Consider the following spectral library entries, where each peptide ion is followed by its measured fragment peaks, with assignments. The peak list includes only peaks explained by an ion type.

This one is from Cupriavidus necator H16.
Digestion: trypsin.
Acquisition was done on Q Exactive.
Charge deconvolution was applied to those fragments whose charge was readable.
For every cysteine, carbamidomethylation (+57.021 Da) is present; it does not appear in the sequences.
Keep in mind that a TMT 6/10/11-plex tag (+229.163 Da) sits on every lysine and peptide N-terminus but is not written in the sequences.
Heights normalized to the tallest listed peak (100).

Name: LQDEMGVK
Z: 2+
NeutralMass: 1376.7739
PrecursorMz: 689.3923
data:
  - [101.072, 17.83, "Q immonium"]
  - [230.172, 100.00, "tag ion"]
  - [315.261, 14.69, "a1"]
  - [343.256, 18.40, "b1"]
  - [376.278, 41.02, "y1"]
  - [471.317, 10.67, "b2"]
  - [532.367, 10.87, "y3"]
  - [586.342, 20.27, "b3"]
  - [663.409, 6.34, "y4"]
  - [715.380, 7.84, "b4"]
  - [792.452, 8.95, "y5"]
  - [846.422, 4.74, "b5"]
  - [903.446, 8.05, "b6"]
  - [1002.513, 6.36, "b7"]
  - [1035.537, 5.27, "y7"]
  - [1377.786, 85.41, "p"]
Confidence: 99%

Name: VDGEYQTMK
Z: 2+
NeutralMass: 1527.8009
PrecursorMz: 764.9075
data:
  - [101.072, 2.26, "Q immonium"]
  - [102.056, 1.04, "E immonium"]
  - [136.076, 3.49, "Y immonium"]
  - [230.171, 42.97, "tag ion"]
  - [301.245, 8.79, "a1"]
  - [302.100, 1.32, "DGE internal"]
  - [329.240, 8.26, "b1"]
  - [376.277, 13.81, "y1"]
  - [444.267, 21.66, "b2"]
  - [501.288, 2.52, "b3"]
  - [507.318, 7.18, "y2"]
  - [602.337, 5.82, "a4"]
  - [608.365, 8.17, "y3"]
  - [630.331, 10.96, "b4"]
  - [736.425, 4.05, "y4"]
  - [793.394, 7.06, "b5"]
  - [893.458, 2.47, "a6"]
  - [899.487, 6.98, "y5"]
  - [921.452, 8.30, "b6"]
  - [1004.490, 2.70, "b7-H2O"]
  - [1022.503, 4.47, "b7"]
  - [1085.551, 10.45, "y7"]
  - [1153.539, 3.73, "b8"]
  - [1200.578, 8.62, "y8"]
  - [1528.811, 100.00, "p"]
Confidence: 99%

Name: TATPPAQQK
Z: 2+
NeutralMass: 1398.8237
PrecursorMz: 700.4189
data:
  - [101.072, 7.86, "Q immonium"]
  - [230.171, 70.89, "tag ion"]
  - [303.225, 7.00, "a1"]
  - [331.220, 10.83, "b1"]
  - [374.262, 3.67, "a2"]
  - [376.278, 25.32, "y1"]
  - [394.210, 3.03, "PPAQ internal"]
  - [400.749, 3.29, "y5(2+)"]
  - [402.256, 24.02, "b2"]
  - [475.310, 9.30, "a3"]
  - [499.802, 3.57, "y7(2+)"]
  - [503.304, 34.48, "b3"]
  - [504.336, 7.35, "y2"]
  - [632.391, 4.98, "y3"]
  - [691.910, 4.32, "p-NH3(2+)"]
  - [703.430, 3.33, "y4"]
  - [768.438, 3.52, "b6"]
  - [800.485, 17.56, "y5"]
  - [897.538, 73.38, "y6"]
  - [998.585, 2.81, "y7"]
  - [1399.843, 100.00, "p"]
Confidence: 99%

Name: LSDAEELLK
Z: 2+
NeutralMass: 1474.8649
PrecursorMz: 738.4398
data:
  - [102.056, 1.29, "E immonium"]
  - [230.171, 39.89, "tag ion"]
  - [315.261, 7.73, "a1"]
  - [343.256, 9.44, "b1"]
  - [376.277, 21.89, "y1"]
  - [430.288, 3.39, "b2"]
  - [489.362, 7.27, "y2"]
  - [545.315, 18.26, "b3"]
  - [602.446, 5.85, "y3"]
  - [616.352, 2.72, "b4"]
  - [717.401, 1.73, "a5"]
  - [731.488, 4.08, "y4"]
  - [745.395, 6.49, "b5"]
  - [846.441, 2.59, "a6"]
  - [860.530, 2.40, "y5"]
  - [874.437, 11.72, "b6"]
  - [931.568, 9.23, "y6"]
  - [959.529, 1.46, "a7"]
  - [987.522, 9.78, "b7"]
  - [1046.596, 1.94, "y7"]
  - [1100.606, 5.54, "b8"]
  - [1133.628, 7.27, "y8"]
  - [1475.875, 100.00, "p"]
Confidence: 99%